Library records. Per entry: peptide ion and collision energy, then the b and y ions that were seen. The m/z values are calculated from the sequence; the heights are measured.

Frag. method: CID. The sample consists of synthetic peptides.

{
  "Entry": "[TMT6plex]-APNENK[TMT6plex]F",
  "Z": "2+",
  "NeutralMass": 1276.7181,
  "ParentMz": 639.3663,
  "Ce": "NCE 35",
  "mz": [301.207,398.260,489.266,512.303,523.344,556.827,755.389,766.430,880.473,977.525],
  "intensity": [41,1,10,5,13,33,4,5,4,100],
  "annotation": ["b1","b2","y6++","b3","y2","b6++","b5","y4","y5","y6"]
}

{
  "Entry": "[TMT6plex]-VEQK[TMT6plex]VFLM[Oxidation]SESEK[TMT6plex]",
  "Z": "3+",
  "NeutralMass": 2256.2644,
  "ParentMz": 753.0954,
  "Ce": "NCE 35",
  "mz": [376.276,458.281,521.837,592.350,595.371,651.913,721.393,808.425,833.468,900.503,941.505,965.024,1042.666],
  "intensity": [33,67,67,100,100,100,33,67,67,33,33,33,33],
  "annotation": ["y1","b2","b5++","y3","b6++","b7++","y4","y5","b10++","y11++","b12++","y12++","b5"]
}

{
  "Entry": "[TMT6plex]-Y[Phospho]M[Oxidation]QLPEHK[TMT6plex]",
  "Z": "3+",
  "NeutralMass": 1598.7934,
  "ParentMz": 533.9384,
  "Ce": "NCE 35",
  "mz": [257.171,321.692,370.219,376.276,426.761,473.200,612.770,620.235,642.377,739.430,748.294,861.378,1087.473],
  "intensity": [40,3,100,33,11,4,7,4,9,50,32,55,6],
  "annotation": ["y2++","y3++","y4++","y1","y5++","b1","b7++","b2","y3","y4","b3","b4","b6"]
}

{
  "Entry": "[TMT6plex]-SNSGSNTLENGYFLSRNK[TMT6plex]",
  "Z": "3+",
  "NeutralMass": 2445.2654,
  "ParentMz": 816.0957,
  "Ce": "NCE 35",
  "mz": [317.202,367.230,376.276,423.772,431.245,490.319,497.306,518.277,575.299,578.837,607.348,646.420,662.331,664.370,728.891,733.452,776.374,785.433,835.957,846.536,877.421,892.978,936.494,965.005,978.984,990.505,993.604,1008.521,1036.006,1065.542,1119.548,1156.668,1213.689,1233.591,1290.612,1327.732,1453.676,1456.775,1569.859,1600.744,1713.828],
  "intensity": [7,3,28,3,17,38,10,14,14,14,21,34,10,100,28,28,24,41,21,10,34,24,17,41,24,31,21,41,55,59,62,10,10,14,10,17,10,14,3,7,3],
  "annotation": ["b1","y4++","y1","y5++","b2","y2","y6++","b3","b4","y7++","y8++","y3","b5","y9++","y10++","y4","b6","y11++","y12++","y5","b7","y13++","y14++","y15++","b16++","b8","y6","y16++","b17++","y17++","b9","y7","y8","b10","b11","y9","b12","y10","y11","b13","b14"]
}

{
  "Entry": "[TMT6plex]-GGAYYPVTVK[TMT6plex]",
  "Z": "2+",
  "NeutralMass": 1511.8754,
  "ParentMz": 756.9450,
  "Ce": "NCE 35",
  "mz": [287.192,344.213,376.276,386.760,415.250,475.344,576.392,578.314,675.460,741.377,772.513,838.430,935.576,937.498,1038.546,1098.640,1137.614,1169.677,1226.698],
  "intensity": [4,7,39,11,25,17,36,64,5,91,100,4,37,22,17,19,15,4,5],
  "annotation": ["b1","b2","y1","y5++","b3","y2","y3","b4","y4","b5","y5","b6","y6","b7","b8","y7","b9","y8","y9"]
}

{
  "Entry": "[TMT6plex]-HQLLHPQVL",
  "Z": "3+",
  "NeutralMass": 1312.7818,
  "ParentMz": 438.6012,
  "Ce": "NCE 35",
  "mz": [132.102,231.170,248.147,297.174,304.690,367.229,410.258,429.761,456.282,474.287,478.287,495.288,542.317,591.851,706.425,721.456,858.515],
  "intensity": [4,7,4,1,4,6,1,43,16,3,2,2,46,100,3,5,2],
  "annotation": ["y1","y2","b2++","y5++","b3++","b1","y7++","b5++","y4","y8++","b6++","b2","b7++","b8++","y6","b4","b5"]
}

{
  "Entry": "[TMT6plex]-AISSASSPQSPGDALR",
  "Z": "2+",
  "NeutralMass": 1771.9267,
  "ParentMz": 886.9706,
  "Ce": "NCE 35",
  "mz": [301.207,359.240,414.291,474.267,501.323,531.289,588.355,628.341,659.393,680.329,715.373,746.425,833.457,843.432,940.485,1027.517,1058.568,1114.549,1145.600,1185.586,1242.653,1272.618,1299.674,1359.650,1414.701,1472.734,1485.738,1598.822],
  "intensity": [33,83,39,5,33,4,30,56,44,3,25,62,80,4,100,43,33,65,50,31,2,34,4,92,98,44,6,20],
  "annotation": ["b1","y3","b2","y4","b3","y5","b4","y6","b5","y14++","y7","b6","b7","y8","y9","y10","b9","y11","b10","y12","b11","y13","b12","y14","b13","y15","b14","b15"]
}

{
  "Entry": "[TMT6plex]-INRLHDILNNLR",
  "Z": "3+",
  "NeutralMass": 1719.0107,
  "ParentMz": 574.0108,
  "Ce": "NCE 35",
  "mz": [175.119,288.203,307.203,315.190,343.254,402.246,429.246,432.274,457.297,489.788,497.775,516.289,546.330,554.317,602.872,613.398,629.373,632.368,659.893,689.389,716.915,726.482,742.457,773.457,857.484,994.543,1107.627],
  "intensity": [3,1,5,2,2,2,1,11,3,100,5,7,13,14,6,1,8,1,9,6,44,2,46,16,12,3,3],
  "annotation": ["y1","y2","b3++","y5++","b1","y3","y7++","b5++","b2","b6++","y8++","y4","b7++","y9++","b8++","b3","y5","y10++","b9++","y11++","b10++","b4","y6","b11++","y7","y8","y9"]
}

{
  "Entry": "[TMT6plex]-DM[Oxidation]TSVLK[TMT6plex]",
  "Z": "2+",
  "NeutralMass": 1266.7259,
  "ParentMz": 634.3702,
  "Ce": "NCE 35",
  "mz": [345.197,376.276,489.360,492.233,588.428,593.280,675.460,680.312,776.508,779.381,892.465,923.543],
  "intensity": [89,100,87,22,46,98,71,14,46,40,42,31],
  "annotation": ["b1","y1","y2","b2","y3","b3","y4","b4","y5","b5","b6","y6"]
}

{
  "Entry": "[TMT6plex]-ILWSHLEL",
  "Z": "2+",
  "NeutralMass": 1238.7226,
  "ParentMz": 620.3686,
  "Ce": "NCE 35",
  "mz": [343.254,374.229,433.758,456.338,490.300,511.287,554.821,598.320,642.418,729.450,866.509,897.483,979.593],
  "intensity": [1,1,42,2,32,2,100,4,3,9,9,1,2],
  "annotation": ["b1","y3","b5++","b2","b6++","y4","b7++","y5","b3","b4","b5","y7","b6"]
}

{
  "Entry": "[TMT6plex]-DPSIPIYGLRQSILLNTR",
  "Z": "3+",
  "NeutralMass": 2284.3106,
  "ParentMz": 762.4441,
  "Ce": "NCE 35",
  "mz": [345.197,503.294,529.282,550.830,616.378,635.883,642.366,671.390,717.415,729.462,735.419,739.419,778.935,816.494,822.483,835.477,852.503,879.025,892.019,922.541,944.552,948.561,971.068,1005.583,1015.566,1056.107,1072.588],
  "intensity": [14,3,2,2,3,2,11,7,4,7,6,6,2,3,9,7,5,3,6,2,6,4,100,6,2,5,1],
  "annotation": ["b1","y4","b3","y9++","y5","y11++","b4","b10++","y12++","y6","b11++","b5","b12++","y7","y14++","b13++","b6","y15++","b14++","y16++","y8","b15++","y17++","b16++","b7","b17++","b8"]
}

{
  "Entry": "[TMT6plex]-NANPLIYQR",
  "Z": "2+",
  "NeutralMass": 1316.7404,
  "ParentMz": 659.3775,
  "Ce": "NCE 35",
  "mz": [303.178,344.213,415.250,466.241,529.293,579.325,626.346,692.409,739.430,789.462,852.514,903.505,974.542,1015.577,1143.636],
  "intensity": [4,36,30,22,100,10,9,4,68,70,92,35,36,23,26],
  "annotation": ["y2","b1","b2","y3","b3","y4","b4","y5","b5","y6","b6","y7","y8","b7","b8"]
}